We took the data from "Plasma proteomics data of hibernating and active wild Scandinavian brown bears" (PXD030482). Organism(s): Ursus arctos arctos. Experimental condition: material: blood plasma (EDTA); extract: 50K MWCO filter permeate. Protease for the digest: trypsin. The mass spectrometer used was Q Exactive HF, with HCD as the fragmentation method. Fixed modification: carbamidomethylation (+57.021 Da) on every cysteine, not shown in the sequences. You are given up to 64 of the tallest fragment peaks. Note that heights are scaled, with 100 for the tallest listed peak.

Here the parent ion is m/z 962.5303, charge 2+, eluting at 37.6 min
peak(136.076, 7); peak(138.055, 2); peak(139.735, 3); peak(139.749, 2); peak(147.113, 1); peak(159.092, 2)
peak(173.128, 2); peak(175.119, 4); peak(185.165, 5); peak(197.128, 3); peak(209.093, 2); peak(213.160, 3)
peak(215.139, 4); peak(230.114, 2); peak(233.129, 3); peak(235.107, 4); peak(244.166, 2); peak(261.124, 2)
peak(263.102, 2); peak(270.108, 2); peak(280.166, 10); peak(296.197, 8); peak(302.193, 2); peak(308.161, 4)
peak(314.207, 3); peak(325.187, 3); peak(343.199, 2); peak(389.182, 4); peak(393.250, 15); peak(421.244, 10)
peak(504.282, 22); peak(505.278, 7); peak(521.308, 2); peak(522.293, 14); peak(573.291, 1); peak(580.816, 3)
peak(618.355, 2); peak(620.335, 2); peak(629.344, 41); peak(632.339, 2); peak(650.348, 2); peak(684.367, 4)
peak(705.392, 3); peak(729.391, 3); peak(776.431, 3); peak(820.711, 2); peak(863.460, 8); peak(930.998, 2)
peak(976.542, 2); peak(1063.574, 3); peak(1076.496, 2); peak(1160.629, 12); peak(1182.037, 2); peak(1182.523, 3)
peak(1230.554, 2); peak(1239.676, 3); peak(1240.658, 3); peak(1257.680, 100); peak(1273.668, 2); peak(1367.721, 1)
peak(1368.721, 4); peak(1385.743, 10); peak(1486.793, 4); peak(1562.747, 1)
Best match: QPVLTQPPSLSASLGTTAR (prob. 0.99)
Modified residues: none | Precursor error: +1.8 ppm | Explained intensity: 72% | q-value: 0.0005 | Neutral mass: 1923.046 Da | Residues whose order the peaks leave open: Q1-V3, G15-A18
Assigned peaks:
175.119	y1
185.165	int(VL-28)
197.128	int(PV)
209.093	b2-17
213.160	int(VL)
215.139	int(LT)
230.114	int(TQ)
296.197	int(VLT-18)
308.161	b3-17
314.207	int(VLT)
325.187	b3
343.199	int(LTQ)
421.244	b4-17
505.278	y5
521.308	b5-18
522.293	b5-17
580.816	y12^2
618.355	y6
620.335	y13-18^2
629.344	y13^2
650.348	b6-17
684.367	y14-18^2
705.392	y7
776.431	y8
863.460	y9
976.542	y10
1063.574	y11
1160.629	y12
1239.676	y13-18
1240.658	y13-17
1257.680	y13
1367.721	y14-18
1368.721	y14-17
1385.743	y14
1486.793	y15